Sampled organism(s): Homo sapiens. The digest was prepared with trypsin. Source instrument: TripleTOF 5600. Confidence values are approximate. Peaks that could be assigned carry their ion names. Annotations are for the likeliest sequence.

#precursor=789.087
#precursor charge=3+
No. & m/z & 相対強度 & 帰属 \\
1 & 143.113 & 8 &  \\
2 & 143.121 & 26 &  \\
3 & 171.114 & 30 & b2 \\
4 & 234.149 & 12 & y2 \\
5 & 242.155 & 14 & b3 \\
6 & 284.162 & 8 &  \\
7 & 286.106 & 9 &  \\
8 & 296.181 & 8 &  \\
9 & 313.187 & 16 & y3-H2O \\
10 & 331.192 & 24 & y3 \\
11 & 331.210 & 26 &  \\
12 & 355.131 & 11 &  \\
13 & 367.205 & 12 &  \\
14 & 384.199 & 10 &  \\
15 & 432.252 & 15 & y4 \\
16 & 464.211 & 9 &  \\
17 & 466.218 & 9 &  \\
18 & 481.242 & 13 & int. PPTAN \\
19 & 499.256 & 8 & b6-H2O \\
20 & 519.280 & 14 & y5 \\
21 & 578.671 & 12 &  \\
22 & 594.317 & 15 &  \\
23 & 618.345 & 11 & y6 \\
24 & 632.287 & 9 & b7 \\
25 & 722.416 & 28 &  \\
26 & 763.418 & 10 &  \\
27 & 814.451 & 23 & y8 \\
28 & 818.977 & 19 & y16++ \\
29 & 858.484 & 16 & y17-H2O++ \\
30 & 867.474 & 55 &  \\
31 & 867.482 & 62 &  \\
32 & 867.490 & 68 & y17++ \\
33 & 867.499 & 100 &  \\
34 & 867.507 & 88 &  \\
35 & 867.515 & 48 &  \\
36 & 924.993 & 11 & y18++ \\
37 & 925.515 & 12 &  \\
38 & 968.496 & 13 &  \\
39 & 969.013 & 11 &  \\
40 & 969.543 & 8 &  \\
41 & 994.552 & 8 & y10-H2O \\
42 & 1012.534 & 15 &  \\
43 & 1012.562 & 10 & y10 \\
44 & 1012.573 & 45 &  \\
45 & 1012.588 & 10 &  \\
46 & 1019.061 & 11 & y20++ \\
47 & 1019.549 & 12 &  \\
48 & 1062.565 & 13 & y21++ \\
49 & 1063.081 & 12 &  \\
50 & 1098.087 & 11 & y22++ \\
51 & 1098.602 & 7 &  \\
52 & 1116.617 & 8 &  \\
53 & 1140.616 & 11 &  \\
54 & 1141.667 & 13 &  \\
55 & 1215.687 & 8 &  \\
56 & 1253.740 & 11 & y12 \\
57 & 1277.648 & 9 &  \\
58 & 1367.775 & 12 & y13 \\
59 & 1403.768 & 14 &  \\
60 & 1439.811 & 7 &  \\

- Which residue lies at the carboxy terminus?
  That is lysine (K).

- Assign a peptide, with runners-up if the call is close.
  GIASTSDPPTANIKPTPVVSTPSK (0.99)